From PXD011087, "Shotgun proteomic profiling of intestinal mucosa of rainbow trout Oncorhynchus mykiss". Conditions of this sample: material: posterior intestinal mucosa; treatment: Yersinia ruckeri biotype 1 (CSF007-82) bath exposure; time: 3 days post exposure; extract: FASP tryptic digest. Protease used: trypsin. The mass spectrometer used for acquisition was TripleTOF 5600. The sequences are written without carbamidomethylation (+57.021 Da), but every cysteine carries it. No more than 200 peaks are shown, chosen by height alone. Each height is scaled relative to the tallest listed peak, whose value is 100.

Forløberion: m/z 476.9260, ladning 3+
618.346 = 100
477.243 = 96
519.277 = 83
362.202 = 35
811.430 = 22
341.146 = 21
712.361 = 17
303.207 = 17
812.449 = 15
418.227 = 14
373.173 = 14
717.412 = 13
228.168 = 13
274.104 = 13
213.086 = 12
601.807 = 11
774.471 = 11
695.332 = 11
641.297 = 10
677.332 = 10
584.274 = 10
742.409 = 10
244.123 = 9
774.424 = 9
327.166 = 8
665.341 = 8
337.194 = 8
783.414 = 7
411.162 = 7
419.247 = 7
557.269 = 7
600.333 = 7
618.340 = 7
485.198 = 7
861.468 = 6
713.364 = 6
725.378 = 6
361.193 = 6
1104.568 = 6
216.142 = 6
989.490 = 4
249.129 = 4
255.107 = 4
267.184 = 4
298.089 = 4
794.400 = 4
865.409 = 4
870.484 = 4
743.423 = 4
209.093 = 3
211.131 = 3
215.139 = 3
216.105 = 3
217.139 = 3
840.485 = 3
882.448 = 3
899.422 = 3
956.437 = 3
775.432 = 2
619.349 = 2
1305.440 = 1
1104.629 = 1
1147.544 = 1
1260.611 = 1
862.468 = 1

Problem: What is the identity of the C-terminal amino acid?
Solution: Lysine, symbol K.

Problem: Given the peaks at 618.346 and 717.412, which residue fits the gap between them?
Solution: A difference of 99.066 is observed; it matches valine (V), residue mass 99.068.

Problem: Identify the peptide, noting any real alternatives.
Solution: VKPDQSGVVTDGVK [99%]

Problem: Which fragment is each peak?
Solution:
y6+: 618.346
y5+: 519.277
b8+: 811.430
internal-PDQ: 341.146
b7+: 712.361
y3+: 303.207
y4+: 418.227
internal-VTDG: 373.173
y7+: 717.412
b2+: 228.168
internal-TDG: 274.104
internal-PD: 213.086
b7-NH3+: 695.332
y8+: 774.424
y13++: 665.341
y6-H2O+: 600.333
internal-PDQSG: 485.198
y9+: 861.468
b7+ isotope: 713.364
y11+: 1104.568
b8-NH3+: 794.400
y8+ isotope: 775.432
y6+ isotope: 619.349
y9+ isotope: 862.468

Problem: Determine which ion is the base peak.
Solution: m/z 618.346, ion y6+, the last 6 residues (VTDGVK), charge 1+.

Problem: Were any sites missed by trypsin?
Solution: It has none.

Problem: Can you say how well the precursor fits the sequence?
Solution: Calculated m/z: 476.9279; error: -4.1 ppm.